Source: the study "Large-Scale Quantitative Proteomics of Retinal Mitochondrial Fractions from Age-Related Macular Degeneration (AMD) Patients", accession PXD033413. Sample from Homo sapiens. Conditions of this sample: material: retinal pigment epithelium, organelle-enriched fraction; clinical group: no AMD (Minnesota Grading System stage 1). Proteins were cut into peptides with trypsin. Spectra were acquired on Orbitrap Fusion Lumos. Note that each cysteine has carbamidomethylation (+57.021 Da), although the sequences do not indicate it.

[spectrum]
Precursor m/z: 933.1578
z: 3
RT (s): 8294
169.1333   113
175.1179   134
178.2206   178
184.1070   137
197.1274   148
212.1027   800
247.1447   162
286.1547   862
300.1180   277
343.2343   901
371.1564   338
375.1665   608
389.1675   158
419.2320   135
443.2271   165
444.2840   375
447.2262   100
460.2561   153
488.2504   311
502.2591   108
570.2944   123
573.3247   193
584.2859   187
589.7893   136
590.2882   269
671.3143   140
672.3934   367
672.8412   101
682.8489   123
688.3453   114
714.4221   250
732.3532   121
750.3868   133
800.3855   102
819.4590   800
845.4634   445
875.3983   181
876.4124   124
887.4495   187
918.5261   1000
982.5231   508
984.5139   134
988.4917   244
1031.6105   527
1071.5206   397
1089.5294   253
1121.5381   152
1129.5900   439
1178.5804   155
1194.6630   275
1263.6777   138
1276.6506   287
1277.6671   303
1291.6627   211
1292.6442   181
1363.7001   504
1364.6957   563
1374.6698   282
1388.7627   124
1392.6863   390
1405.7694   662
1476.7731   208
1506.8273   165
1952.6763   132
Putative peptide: FKPS(fo)YVHSFGLTPNYIVFVETPVK, 0.45; else (fo)-FKPSYVHSFGLTPNYIVFVETPVK, 0.25; else FK(fo)PSYVHSFGLTPNYIVFVETPVK, 0.10
Localization is not certain.
Protein match: Retinoid isomerohydrolase (RPE65, Q16518)
Protein positions: 235-258
Neutral mass: 2796.452 Da
Labelled peaks for the leading candidate: {"918.5261": "y8", "343.2343": "y3", "212.1027": "PN internal", "819.4590": "y7", "1405.7694": "y12", "375.1665": "PNY internal", "1364.6957": "a12", "1031.6105": "y9", "1392.6863": "b12", "444.2840": "y4", "672.3934": "y6", "488.2504": "b4", "1276.6506": "b22++", "1374.6698": "b12-H2O", "1194.6630": "y10", "1291.6627": "b11", "573.3247": "y5", "887.4495": "b7", "1506.8273": "y13", "247.1447": "VF internal", "1178.5804": "b10", "460.2561": "a4", "1121.5381": "b9", "197.1274": "PV internal", "184.1070": "PN-CO internal", "589.7893": "b10++", "419.2320": "FGLT internal", "750.3868": "b6", "1388.7627": "y12-NH3", "688.3453": "b12-NH3++", "169.1333": "PV-CO internal"}